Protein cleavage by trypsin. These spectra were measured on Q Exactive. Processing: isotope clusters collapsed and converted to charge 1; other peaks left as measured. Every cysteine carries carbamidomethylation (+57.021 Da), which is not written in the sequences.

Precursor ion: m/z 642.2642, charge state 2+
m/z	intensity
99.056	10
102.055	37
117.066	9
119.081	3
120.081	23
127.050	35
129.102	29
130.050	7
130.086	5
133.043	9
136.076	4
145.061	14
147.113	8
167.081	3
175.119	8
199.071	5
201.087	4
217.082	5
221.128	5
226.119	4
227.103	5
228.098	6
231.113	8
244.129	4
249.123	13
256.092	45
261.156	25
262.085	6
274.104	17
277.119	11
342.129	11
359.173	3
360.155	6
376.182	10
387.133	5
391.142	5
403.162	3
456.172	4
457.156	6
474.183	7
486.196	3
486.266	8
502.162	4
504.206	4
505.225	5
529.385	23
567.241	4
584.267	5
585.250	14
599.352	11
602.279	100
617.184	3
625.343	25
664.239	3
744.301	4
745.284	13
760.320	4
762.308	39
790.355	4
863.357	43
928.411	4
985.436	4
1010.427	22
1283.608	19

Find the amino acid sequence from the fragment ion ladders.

From precursor m/z 642.2642 and charge 2+, the neutral mass comes to 1282.514 Da.

From the C-terminus, the y series, with water plus one proton (19.018) as its origin:
y1 147.113: +128.095 = K
y2 261.156: +114.043 = N
y3 376.182: +115.026 = D
y4 505.225: +129.043 = E
y5 602.279: +97.054 = P
y6 762.308: +160.029 = C(+57.02)
y7 863.357: +101.049 = T
y8 1010.427: +147.070 = F
Intact peptide (MH+) less the final y ion: 273.09 = possibly S + W

b series, reading in from the N-terminus, initial value a proton (1.007):
b2 145.061: +144.054 = possibly G + S
b3 274.104: +129.043 = E

Sequence with mass gaps: <144.054>EFTCPEDNK.

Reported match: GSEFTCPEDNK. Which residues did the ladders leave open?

GS weighs 144.053, for the gap of 144.054.
Peptide mass: 1282.514 Da (calculated).

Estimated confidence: very strong
Marked peaks: 602.279: y5 | 256.092: b3-H2O | 863.357: y7 | 762.308: y6 | 102.055: Imm-E | 127.050: b2-H2O | 129.102: y1-H2O | 261.156: y2 | 120.081: Imm-F | 1010.427: y8 | 274.104: b3 | 145.061: b2 | 585.250: y5-NH3 | 745.284: y6-NH3 | 249.123: internal FT | 277.119: internal EF | 342.129: internal PED | 376.182: y3 | 133.043: Imm-C(cam) | 117.066: a2 | 231.113: internal FT-H2O | 147.113: y1 | 262.085: internal TC | 130.086: y1-NH3 | 584.267: y5-H2O | 199.071: internal SE-H2O | 221.128: internal FT-CO | 387.133: internal CPE | 505.225: y4 | 227.103: internal PE | 217.082: internal SE | 456.172: internal PEDN | 502.162: internal CPED | 744.301: y6-H2O | 504.206: b5-H2O | 244.129: y2-NH3 | 664.239: b6-H2O | 403.162: b4-H2O